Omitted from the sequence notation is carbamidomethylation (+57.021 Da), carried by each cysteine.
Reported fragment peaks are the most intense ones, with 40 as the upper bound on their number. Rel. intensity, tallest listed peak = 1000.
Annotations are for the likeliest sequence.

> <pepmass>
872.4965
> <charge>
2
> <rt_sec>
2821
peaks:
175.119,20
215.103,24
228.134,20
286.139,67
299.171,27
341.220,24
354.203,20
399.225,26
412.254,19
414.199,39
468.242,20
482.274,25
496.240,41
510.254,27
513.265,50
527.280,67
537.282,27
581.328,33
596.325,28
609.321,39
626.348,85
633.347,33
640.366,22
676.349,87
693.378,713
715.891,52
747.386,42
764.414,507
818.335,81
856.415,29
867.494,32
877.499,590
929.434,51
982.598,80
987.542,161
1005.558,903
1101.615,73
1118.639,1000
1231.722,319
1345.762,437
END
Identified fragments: 175.12: y1, 596.33: y6, 693.38: y7, 764.41: y8, 877.50: y9, 1005.56: y10, 1118.64: y11, 1231.72: y12, 1345.76: y13, 215.10: b2, 286.14: b3, 399.23: b4, 513.27: b5, 626.35: b6, 867.49: b8, 676.35: y7-NH3, 747.39: y8-NH3, 1101.62: y11-NH3, 496.24: b5-NH3, 609.32: b6-NH3, 228.13: int(LN), 299.17: int(ALN), 341.22: int(LNL), 412.25: int(ALNL), 414.20: int(DALN)
Proposed peptides:
1. VDALNLLQLAPGGHLGR, 0.99
Mods: none; Precursor error: -0.4 ppm; Intensity explained: 88%; Backbone bonds with an ion: 11 of 16; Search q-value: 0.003; Protein: Large ribosomal subunit protein uL4 C-terminal domain-containing protein (PPAR00522_LOCUS1635, A0A7S0UQD0); Termini: one end was not made by the enzyme; Residues the ladder does not order: V1-D2, G12-G16

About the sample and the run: This one is from Polytomella sp. SAG 198.80. Sample details: strain: SAG 198.80; material: cells; medium: HBP medium with butyrate (1 gC/L); time: exponential growth phase. Cleavage enzyme: trypsin. Mass spectrometer: Q Exactive HF.